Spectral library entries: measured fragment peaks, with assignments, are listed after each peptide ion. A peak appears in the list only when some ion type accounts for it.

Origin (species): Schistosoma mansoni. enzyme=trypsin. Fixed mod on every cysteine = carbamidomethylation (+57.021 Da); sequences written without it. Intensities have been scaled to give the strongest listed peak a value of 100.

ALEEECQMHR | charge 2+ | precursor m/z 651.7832
```
102.055 Th, 29 Imm-E
104.053 Th, 13 Imm-M
110.071 Th, 71 Imm-H
112.087 Th, 13 Imm-R-NH3
157.133 Th, 100 a2
175.118 Th, 77 y1
185.128 Th, 42 b2
312.178 Th, 21 y2
443.218 Th, 22 b4
551.217 Th, 10 y8-NH3++
571.274 Th, 9 y4
731.303 Th, 41 y5
860.346 Th, 35 b7
971.386 Th, 7 y7-H2O
989.394 Th, 44 y7
1118.439 Th, 26 y8
```
How sure: confident, 99%

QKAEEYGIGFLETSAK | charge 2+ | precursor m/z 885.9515
```
129.102 Th, 100 y1-H2O
130.086 Th, 22 y1-NH3
136.076 Th, 63 Imm-Y
147.113 Th, 31 y1
201.123 Th, 19 y2-NH3
218.151 Th, 20 y2
228.133 Th, 21 internal GIG
239.150 Th, 39 b2-H2O
240.134 Th, 37 b2-NH3
305.183 Th, 19 y3
388.219 Th, 48 y4-H2O
406.231 Th, 34 y4
535.272 Th, 17 y5
648.357 Th, 20 y6
852.449 Th, 48 y8
1022.550 Th, 35 y10
1185.619 Th, 24 y11
1218.611 Th, 24 b11-H2O
```
How sure: confident, 99%

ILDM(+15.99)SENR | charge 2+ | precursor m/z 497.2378
```
84.045 Th, 2 Imm-E-H2O
86.097 Th, 100 Imm-L/I
102.056 Th, 4 Imm-E
175.119 Th, 5 y1
199.181 Th, 28 a2
227.176 Th, 5 b2
289.162 Th, 7 y2
342.204 Th, 2 b3
418.203 Th, 1 y3
505.237 Th, 10 y4
588.277 Th, 18 y5-CH4SO
652.267 Th, 4 y5
703.301 Th, 60 y6-CH4SO
767.299 Th, 33 y6
816.388 Th, 13 y7-CH4SO
880.385 Th, 10 y7
```
How sure: confident, 99%

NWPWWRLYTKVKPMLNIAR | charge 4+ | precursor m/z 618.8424
```
175.119 Th, 7 y1
228.171 Th, 2 internal KV
256.144 Th, 2 internal WP-CO
273.135 Th, 33 a2
284.103 Th, 2 b2-NH3
284.139 Th, 3 internal WP
301.130 Th, 4 b2
424.264 Th, 2 y11+++
473.283 Th, 4 y4
586.367 Th, 7 y5
717.405 Th, 7 y6
814.460 Th, 100 y7
942.549 Th, 15 y8
1114.100 Th, 3 b17++
```
How sure: confident, 99%

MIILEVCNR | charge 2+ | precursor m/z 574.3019
```
84.045 Th, 3 Imm-E-H2O
86.097 Th, 54 Imm-L/I
104.053 Th, 17 Imm-M
133.043 Th, 1 Imm-C(cam)
158.092 Th, 1 y1-NH3
175.119 Th, 11 y1
199.180 Th, 17 internal II-CO
215.139 Th, 2 internal LE-CO
217.137 Th, 95 a2
227.175 Th, 7 internal II
229.118 Th, 1 internal EV
243.134 Th, 3 internal LE
245.132 Th, 47 b2
272.135 Th, 4 y2-NH3
289.162 Th, 2 y2
356.218 Th, 2 internal ILE
358.215 Th, 7 b3
432.166 Th, 6 y3-NH3
449.193 Th, 10 y3
531.236 Th, 1 y4-NH3
548.261 Th, 31 y4
659.289 Th, 6 y5-H2O
660.275 Th, 1 y5-NH3
677.302 Th, 63 y5
773.363 Th, 4 y6-NH3
790.387 Th, 91 y6
886.445 Th, 4 y7-NH3
903.471 Th, 100 y7
1016.554 Th, 5 y8
```
How sure: confident, 99%